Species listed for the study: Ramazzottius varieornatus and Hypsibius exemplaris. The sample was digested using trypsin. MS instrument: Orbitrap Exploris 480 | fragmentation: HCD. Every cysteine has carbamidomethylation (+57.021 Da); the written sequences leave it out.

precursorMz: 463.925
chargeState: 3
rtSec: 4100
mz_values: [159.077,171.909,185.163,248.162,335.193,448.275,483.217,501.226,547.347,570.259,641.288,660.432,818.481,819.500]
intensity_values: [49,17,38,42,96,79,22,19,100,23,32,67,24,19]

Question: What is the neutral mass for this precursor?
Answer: 1388.753 Da, which is the difference m/z − 1.00728 multiplied by 3.

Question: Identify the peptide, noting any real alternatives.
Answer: GTEAAAASALVISTK
Conf.: high, 99%

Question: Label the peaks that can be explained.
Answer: y5 at 547.347, y3 at 335.193, y4 at 448.275, y6 at 660.432, b2 at 159.077, y2 at 248.162, b8-H2O at 641.288, b6-H2O at 483.217

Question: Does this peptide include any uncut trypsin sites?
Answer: No missed sites.

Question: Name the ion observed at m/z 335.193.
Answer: m/z 335.193 = y3; the last 3 residues (STK), charge 1+.